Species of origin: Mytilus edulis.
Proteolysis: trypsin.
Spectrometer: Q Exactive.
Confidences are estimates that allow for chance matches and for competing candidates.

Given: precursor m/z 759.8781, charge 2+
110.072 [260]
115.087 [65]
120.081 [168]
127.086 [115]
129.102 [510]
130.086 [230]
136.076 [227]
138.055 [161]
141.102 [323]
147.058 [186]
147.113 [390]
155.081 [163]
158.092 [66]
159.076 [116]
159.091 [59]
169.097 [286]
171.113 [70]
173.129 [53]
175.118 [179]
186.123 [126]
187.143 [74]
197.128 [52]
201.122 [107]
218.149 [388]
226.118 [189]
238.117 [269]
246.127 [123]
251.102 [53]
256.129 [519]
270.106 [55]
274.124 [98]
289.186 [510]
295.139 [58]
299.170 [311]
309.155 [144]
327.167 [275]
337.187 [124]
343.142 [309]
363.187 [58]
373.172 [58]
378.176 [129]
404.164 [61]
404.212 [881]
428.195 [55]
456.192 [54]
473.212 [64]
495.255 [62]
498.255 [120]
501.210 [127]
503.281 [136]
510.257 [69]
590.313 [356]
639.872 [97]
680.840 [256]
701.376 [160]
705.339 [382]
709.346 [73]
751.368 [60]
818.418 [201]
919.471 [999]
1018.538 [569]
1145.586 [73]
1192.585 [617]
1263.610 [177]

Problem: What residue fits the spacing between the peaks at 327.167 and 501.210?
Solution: The peaks are 174.043 apart, matching cysteine (C) with propionamide with residue mass 174.046.

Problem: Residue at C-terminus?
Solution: Lysine (K)

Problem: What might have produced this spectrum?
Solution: {"TGPAC[Propionamide]VTLDSVDAAK": 0.90}

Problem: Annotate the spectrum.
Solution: 127.086 [internal-GP-CO]; 129.102 [y(1)-H2O]; 130.086 [y(1)-NH3]; 141.102 [internal-PA-CO]; 147.113 [y(1)]; 155.081 [internal-GP]; 159.076 [b(2)]; 169.097 [internal-PA]; 201.122 [y(2)-NH3]; 218.149 [y(2)]; 226.118 [internal-GPA]; 238.117 [b(3)-H2O]; 256.129 [b(3)]; 289.186 [y(3)]; 299.170 [a(4)]; 309.155 [b(4)-H2O]; 327.167 [b(4)]; 343.142 [internal-PAC[Propionamide]]; 373.172 [internal-SVDA]; 404.212 [y(4)]; 473.212 [a(5)]; 501.210 [b(5)]; 503.281 [y(5)]; 590.313 [y(6)]; 680.840 [y(13)²⁺]; 705.339 [y(7)]; 709.346 [y(14)²⁺]; 751.368 [p-NH3²⁺]; 818.418 [y(8)]; 919.471 [y(9)]; 1018.538 [y(10)]; 1192.585 [y(11)]; 1263.610 [y(12)]

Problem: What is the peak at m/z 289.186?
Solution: The ion observed at m/z 289.186 is y(3). It represents the last 3 residues (AAK), charge 1+.

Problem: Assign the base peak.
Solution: For m/z 919.471, the assignment is y(9): the last 9 residues (TLDSVDAAK), charge 1+.

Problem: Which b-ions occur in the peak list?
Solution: b2, b3, b4 and b5.